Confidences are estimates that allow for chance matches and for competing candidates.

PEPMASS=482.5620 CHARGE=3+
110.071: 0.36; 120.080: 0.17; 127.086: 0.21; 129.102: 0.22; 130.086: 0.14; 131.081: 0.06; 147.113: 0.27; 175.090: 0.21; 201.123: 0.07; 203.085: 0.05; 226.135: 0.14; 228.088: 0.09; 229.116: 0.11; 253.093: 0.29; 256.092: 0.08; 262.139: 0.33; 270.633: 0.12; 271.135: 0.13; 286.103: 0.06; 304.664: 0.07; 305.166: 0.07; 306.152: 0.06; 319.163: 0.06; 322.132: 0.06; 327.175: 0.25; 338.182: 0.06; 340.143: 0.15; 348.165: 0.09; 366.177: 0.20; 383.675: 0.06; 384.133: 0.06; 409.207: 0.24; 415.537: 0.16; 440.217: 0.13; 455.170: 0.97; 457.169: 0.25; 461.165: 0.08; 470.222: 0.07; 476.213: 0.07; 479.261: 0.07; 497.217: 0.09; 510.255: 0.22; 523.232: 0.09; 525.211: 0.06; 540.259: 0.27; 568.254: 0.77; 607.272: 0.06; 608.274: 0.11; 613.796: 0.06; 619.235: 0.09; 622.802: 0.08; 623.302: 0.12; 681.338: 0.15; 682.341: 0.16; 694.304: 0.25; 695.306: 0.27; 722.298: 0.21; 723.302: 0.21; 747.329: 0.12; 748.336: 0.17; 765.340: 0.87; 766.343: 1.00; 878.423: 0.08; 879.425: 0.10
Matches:
* AMHDIIASD(-h2o)TFDK - 60%
* AMHDIIAS(-h2o)DTFDK - 25%
Taxon: Escherichia coli
What each peak is (best match):
  147.113 y1
  262.139 y2
  409.207 y3
  510.255 y4
  607.272 y5
  694.304 y6
  765.340 y7
  878.423 y8
  203.085 b2
  340.143 b3
  455.170 b4
  228.088 b4^2+
  568.254 b5
  681.338 b6
  129.102 y1-H2O
  130.086 y1-NH3
  747.329 y7-H2O
  322.132 b3-H2O
  175.090 a2
  540.259 a5
  201.123 internal DI-CO
  229.116 internal DI
  253.093 internal HD
  256.092 internal ASD(-h2o)
  286.103 internal SD(-h2o)T
  366.177 internal HDI
  384.133 internal MHD
  461.165 internal D(-h2o)TFD
  479.261 internal HDII
  497.217 internal MHDI
  110.071 imm(H)
  120.080 imm(F)

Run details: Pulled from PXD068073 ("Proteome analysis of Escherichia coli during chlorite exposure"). Taxon: Escherichia coli. The sample was digested using trypsin. Note that the instrument was Orbitrap Astral.